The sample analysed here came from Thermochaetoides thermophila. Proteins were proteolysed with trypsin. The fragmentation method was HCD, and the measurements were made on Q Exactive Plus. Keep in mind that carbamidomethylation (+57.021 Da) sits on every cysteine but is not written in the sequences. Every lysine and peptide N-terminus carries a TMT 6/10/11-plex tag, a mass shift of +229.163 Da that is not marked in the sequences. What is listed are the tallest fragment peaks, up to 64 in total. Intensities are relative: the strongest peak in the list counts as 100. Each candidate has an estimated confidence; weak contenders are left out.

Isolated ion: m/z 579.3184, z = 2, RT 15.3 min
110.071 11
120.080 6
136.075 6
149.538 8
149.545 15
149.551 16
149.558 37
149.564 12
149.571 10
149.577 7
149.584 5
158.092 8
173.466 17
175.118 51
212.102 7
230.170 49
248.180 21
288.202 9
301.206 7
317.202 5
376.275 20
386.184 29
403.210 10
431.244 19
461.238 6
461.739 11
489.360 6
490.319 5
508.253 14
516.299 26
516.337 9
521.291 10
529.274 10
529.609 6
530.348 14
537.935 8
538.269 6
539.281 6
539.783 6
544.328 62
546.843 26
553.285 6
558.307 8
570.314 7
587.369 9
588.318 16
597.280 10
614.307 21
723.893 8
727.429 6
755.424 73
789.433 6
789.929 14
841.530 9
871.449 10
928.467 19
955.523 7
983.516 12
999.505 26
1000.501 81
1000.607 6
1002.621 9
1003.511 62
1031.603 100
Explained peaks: 175.118 [y1], 403.210 [y3], 614.307 [y5], 871.449 [y8], 431.244 [b3], 544.328 [b4], 755.424 [b6], 983.516 [b8], 158.092 [y1-NH3], 386.184 [y3-NH3], 597.280 [y5-NH3], 516.337 [a4], 727.429 [a6], 955.523 [a8], 570.314 [precursor-H2O++], 230.170 [intact tag]
Shortlist:
1) GGSIPNPMR (confident)
Modifications: only the fixed ones
Formula: C46[13C]4H85N14[15N]O14S
Calculated mass: 1156.6226 Da
Mass error: -0.3 ppm
Explained intensity: 33%
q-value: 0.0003
Source protein: RNA helicase (CTHT_0054430, G0SBQ7)
Position in protein: 268-276
Species: Chaetomium thermophilum
Observed mass: 1156.622 Da